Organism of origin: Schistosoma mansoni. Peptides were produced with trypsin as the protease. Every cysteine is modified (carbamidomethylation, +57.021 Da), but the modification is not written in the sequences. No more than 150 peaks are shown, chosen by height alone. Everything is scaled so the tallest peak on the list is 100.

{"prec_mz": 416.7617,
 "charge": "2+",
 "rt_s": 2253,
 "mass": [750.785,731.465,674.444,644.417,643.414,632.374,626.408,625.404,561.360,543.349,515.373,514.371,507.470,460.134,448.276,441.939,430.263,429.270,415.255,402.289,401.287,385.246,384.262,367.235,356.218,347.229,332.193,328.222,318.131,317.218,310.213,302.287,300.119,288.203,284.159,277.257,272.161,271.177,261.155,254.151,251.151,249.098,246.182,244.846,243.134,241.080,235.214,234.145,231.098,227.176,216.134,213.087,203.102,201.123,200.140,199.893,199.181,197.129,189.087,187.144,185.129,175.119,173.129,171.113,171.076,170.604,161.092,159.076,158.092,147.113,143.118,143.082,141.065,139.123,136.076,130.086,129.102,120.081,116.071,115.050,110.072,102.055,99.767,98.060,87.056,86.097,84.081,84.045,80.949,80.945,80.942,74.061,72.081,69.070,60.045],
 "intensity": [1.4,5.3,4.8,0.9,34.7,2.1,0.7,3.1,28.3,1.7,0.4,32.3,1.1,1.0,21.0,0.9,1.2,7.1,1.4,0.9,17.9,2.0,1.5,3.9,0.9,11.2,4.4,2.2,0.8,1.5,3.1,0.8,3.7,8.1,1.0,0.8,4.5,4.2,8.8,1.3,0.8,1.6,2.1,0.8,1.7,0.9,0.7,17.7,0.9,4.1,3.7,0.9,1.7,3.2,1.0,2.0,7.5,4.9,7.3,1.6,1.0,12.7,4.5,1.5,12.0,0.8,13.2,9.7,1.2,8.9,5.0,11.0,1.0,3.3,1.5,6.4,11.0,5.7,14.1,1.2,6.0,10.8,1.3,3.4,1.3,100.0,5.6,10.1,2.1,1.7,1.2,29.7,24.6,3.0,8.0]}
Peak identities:
m/z 147.113: y1
m/z 234.145: y2
m/z 347.229: y3
m/z 448.276: y4
m/z 561.360: y5
m/z 674.444: y6
m/z 731.465: y7
m/z 159.076: b2
m/z 272.161: b3
m/z 385.246: b4
m/z 129.102: y1-H2O
m/z 130.086: y1-NH3
m/z 216.134: y2-H2O
m/z 430.263: y4-H2O
m/z 543.349: y5-H2O
m/z 141.065: b2-H2O
m/z 254.151: b3-H2O
m/z 367.235: b4-H2O
m/z 74.061: a1
m/z 143.118: int(GI-CO)
m/z 171.113: int(GI)
m/z 173.129: int(LS-CO)
m/z 199.181: int(II-CO)
m/z 201.123: int(LS)
m/z 227.176: int(II)
m/z 310.213: int(IIT-H2O)
m/z 328.222: int(IIT)
m/z 415.255: int(ITLS)
m/z 60.045: imm(S)
m/z 84.081: imm(K-NH3)
m/z 86.097: imm(L/I)
Rank 1: TGIITLSK - 0.99
PTMs: none; Precursor error: +2.7 ppm; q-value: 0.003; Precursor neutral mass: 831.509 Da; Residues the ladder does not order: none